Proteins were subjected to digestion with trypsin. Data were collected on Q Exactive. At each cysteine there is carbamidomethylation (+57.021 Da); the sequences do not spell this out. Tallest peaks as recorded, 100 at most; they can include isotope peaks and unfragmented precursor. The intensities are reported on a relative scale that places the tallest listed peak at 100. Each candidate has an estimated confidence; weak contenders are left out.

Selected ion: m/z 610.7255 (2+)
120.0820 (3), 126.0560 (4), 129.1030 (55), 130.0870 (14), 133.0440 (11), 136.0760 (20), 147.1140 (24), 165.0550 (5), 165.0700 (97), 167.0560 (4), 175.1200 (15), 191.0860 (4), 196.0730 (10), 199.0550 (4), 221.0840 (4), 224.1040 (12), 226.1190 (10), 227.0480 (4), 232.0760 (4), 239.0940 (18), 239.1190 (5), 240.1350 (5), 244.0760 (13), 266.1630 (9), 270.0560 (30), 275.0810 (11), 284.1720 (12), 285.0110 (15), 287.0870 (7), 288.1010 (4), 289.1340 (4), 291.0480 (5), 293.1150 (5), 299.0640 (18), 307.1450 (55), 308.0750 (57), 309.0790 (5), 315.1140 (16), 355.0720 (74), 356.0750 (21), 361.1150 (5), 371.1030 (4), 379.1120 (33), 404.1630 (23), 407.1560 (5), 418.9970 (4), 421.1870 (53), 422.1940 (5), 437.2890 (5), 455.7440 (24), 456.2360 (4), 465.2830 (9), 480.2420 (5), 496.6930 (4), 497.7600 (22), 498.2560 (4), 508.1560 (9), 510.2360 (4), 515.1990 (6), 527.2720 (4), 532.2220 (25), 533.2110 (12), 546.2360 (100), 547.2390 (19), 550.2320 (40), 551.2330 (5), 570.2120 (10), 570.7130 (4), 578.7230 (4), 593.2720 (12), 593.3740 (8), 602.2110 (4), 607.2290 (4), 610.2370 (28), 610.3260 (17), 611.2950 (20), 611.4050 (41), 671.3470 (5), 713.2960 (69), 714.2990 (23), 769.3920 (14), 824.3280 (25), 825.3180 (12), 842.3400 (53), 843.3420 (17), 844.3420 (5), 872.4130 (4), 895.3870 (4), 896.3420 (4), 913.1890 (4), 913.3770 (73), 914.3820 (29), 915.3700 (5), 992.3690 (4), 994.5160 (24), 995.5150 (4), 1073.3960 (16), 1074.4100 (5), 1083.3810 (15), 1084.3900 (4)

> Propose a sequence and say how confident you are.
M[Oxidation]CAEYENCK
Probability correct: 99%

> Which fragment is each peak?
y(1)-H2O (129.1030), y(1)-NH3 (130.0870), C(cam) immonium (133.0440), Y immonium (136.0760), y(1) (147.1140), internal CA (232.0760), b(2)-CH4SO (244.0760), internal NC (275.0810), y(2)-H2O (289.1340), internal EY (293.1150), y(2) (307.1450), b(2) (308.0750), b(2) isotope (309.0790), b(3)-CH4SO (315.1140), b(3) (379.1120), y(3)-NH3 (404.1630), internal YEN (407.1560), y(3) (421.1870), y(3) isotope (422.1940), b(4) (508.1560), y(4)-H2O (532.2220), y(4)-NH3 (533.2110), y(4) (550.2320), y(4) isotope (551.2330), precursor-CH4SO^2 (578.7230), precursor-NH3^2 (602.2110), y(5) (713.2960), y(5) isotope (714.2990), y(6)-H2O (824.3280), y(6)-NH3 (825.3180), y(6) (842.3400), y(6) isotope (843.3420), y(6) 2nd isotope (844.3420), y(7)-NH3 (896.3420), y(7) (913.3770), y(7) isotope (914.3820)

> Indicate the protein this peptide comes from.
Chaperonin 60 subunit beta 3, chloroplastic (CPN60B3, C0Z361), residues 261 to 269 (not unique: other genes encoding it, 3).

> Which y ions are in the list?
y1, y2, y3, y4, y5, y6 and y7.

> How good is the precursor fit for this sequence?
The mass error is +4.6 ppm, as the calculated m/z is 610.7227.